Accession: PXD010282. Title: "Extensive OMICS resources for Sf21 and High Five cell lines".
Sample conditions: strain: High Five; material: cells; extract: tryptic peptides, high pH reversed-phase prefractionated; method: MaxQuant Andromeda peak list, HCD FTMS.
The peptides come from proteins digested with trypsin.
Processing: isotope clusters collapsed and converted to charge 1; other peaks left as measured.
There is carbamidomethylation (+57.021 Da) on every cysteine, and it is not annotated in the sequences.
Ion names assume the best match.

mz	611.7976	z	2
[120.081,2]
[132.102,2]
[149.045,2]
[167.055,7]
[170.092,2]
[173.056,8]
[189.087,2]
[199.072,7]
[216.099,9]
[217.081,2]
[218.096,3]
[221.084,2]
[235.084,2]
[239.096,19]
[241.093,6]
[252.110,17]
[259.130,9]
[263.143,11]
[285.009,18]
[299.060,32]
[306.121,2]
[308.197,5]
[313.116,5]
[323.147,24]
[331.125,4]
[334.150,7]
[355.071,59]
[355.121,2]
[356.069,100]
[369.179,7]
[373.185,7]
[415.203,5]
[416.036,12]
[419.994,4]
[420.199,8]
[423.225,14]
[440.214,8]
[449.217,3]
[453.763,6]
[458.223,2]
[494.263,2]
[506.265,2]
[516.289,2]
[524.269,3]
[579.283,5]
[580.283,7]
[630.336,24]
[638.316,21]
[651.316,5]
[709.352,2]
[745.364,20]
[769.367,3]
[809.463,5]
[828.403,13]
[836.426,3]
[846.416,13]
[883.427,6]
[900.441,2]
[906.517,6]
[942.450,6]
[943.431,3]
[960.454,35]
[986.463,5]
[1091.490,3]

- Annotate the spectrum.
    132.102 y1
  263.143 y2
  252.110 b2
  323.147 b3
  420.199 b4
  259.130 b5(2+)
  630.336 b6
  745.364 b7
  373.185 b7(2+)
  846.416 b8
  960.454 b9
  1091.490 b10
  883.427 y8-NH3
  235.084 b2-NH3
  306.121 b3-NH3
  828.403 b8-H2O
  942.450 b9-H2O
  943.431 b9-NH3
  308.197 int. PPI
  313.116 int. DTN-H2O
  331.125 int. DTN
  423.225 int. PPID
  524.269 int. PPIDT
  638.316 int. PPIDTN

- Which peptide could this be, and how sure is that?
  NHAPPIDTNML
Reliability: very high, 99%